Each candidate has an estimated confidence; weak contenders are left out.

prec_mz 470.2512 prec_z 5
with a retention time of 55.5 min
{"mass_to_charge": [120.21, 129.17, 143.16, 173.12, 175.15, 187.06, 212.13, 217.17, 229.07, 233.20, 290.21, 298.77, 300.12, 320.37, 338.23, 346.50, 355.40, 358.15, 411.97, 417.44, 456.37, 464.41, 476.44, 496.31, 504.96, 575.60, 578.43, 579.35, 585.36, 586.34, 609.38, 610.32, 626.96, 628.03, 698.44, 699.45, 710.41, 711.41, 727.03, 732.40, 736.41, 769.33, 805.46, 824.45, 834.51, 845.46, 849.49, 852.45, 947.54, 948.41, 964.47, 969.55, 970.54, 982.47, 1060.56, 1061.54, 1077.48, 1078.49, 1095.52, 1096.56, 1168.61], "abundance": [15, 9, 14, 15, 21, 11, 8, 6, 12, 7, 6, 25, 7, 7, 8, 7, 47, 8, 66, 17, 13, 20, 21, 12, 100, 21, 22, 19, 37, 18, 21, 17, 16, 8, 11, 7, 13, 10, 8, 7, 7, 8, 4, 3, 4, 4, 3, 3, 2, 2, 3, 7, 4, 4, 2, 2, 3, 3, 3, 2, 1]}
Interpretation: NNETSVIHSLPFGELLAGHRR
Estimated confidence: 99%
Molecular formula: C102H163N33O31 | Calculated mass: 2346.2193 Da | Backbone bonds with an ion: 12 of 20 | From protein: Paternally-expressed gene 3 protein (Peg3, Q3URU2)
Ion assignments:
- 120.21: immonium F
- 175.15: y1
- 212.13: b2-NH3
- 229.07: b2
- 298.77: y5 2+
- 355.40: y6 2+
- 358.15: b3
- 411.97: y7 2+
- 456.37: y12 3+
- 476.44: y8 2+
- 504.96: y9 2+
- 578.43: y10 2+
- 626.96: y11 2+
- 727.03: y13 2+
- 805.46: y7-NH3
- 964.47: b9-H2O
- 982.47: b9
- 1077.48: b10-H2O
- 1095.52: b10
- 1096.56: b10 isotope

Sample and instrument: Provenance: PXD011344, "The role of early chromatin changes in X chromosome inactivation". The sample was prepared from Mus musculus. Experimental condition: strain: TX1072 female embryonic stem cell line or derived clone; material: embryonic stem cell nuclear extract; extract: anti-FLAG immunoprecipitation, on-bead digest. Digest: trypsin. Acquisition details: instrument Orbitrap Fusion, fragmentation HCD. Fragments were measured at unit resolution, so match them within 0.5 m/z.